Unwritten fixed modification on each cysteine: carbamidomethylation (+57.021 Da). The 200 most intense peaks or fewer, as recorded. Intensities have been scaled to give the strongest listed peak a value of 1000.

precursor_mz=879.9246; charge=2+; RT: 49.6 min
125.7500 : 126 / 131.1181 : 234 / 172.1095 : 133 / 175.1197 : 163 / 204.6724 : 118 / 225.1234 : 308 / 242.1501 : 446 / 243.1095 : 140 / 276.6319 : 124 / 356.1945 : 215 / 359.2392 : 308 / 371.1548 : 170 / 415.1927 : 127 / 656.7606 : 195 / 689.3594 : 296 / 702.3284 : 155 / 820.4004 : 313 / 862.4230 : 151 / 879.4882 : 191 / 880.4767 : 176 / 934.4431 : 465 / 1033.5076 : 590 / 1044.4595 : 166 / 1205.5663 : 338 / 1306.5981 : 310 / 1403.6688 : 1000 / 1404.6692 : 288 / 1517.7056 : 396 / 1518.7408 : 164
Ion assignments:
ion	m/z
y1	175.1197
b2-NH3	225.1234
b2	242.1501
int QN	243.1095
b3	356.1945
y3	359.2392
int PTGD	371.1548
y6	689.3594
y13++	702.3284
y7	820.4004
y8	934.4431
y9	1033.5076
y11	1205.5663
y12	1306.5981
y13	1403.6688
y13 iso1	1404.6692
y14	1517.7056
What it could be:
#1 IQNPTGDVNMSQDLAR [99%]
Modified residues: none
Formula: C71H119N23O27S
Matched intensity: 76%
Bond coverage: 10 of 15
Measured neutral mass: 1757.835 Da
Order taken from the database: I1-Q2, G6-D7, S11-D13, L14-A15

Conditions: Cleavage enzyme: trypsin. Fragmentation was carried out by HCD, with Q Exactive as the instrument.